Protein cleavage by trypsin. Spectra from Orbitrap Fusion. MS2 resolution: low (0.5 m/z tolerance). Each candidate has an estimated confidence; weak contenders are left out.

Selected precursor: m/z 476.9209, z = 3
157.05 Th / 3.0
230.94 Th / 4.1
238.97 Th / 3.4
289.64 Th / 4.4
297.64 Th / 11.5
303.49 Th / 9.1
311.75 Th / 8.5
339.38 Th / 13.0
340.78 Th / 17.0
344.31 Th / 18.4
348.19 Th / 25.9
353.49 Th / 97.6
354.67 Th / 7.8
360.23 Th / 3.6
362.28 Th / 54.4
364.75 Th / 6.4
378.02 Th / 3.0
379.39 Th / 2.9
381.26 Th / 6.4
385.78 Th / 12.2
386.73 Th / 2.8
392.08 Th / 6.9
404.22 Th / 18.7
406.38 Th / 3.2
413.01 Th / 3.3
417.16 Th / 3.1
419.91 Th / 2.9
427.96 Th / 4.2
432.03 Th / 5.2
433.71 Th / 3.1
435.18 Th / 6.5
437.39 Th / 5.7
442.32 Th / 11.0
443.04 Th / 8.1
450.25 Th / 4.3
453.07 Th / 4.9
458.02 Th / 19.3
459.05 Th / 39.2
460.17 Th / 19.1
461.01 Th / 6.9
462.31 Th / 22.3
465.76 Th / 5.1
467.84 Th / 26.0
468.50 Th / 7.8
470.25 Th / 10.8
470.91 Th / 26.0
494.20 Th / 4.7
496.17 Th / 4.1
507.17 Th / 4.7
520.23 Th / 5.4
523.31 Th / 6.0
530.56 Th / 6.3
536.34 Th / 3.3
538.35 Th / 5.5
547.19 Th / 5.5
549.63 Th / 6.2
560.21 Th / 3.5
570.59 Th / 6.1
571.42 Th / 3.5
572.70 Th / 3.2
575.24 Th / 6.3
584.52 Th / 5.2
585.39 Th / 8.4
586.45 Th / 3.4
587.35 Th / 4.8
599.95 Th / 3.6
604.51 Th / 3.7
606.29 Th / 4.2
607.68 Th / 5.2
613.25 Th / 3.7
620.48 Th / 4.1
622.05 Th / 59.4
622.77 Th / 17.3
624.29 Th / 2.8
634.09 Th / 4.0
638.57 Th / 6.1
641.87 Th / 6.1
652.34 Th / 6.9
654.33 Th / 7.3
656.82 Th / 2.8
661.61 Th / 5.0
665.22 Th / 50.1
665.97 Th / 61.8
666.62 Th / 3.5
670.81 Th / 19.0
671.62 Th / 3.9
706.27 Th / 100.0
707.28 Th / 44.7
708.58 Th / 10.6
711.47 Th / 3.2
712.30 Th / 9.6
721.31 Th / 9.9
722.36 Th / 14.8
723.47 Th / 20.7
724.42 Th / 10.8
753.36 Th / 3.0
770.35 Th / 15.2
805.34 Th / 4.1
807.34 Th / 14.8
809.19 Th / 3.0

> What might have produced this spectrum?
VSAHQVTPDYIAK [99%]

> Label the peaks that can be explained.
b6²⁺ 311.75
y6²⁺ 353.49
b7²⁺ 362.28
y7²⁺ 404.22
p-H2O³⁺ 470.91
y4 494.20
b5 523.31
y11²⁺ 622.05
y12²⁺ 665.22
y6 706.27
y6 iso1 707.28
b7 723.47
b7 iso1 724.42
y7 807.34

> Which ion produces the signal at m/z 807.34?
The peak at m/z 807.34 comes from y7, that is, the last 7 residues (TPDYIAK), charge 1+.

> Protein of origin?
Tyrosinase copper-binding domain-containing protein (KP509_24G040700, A0A8T2RX05), residues 62 to 74.

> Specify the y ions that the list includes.
y4, y6, y7, y11 and y12.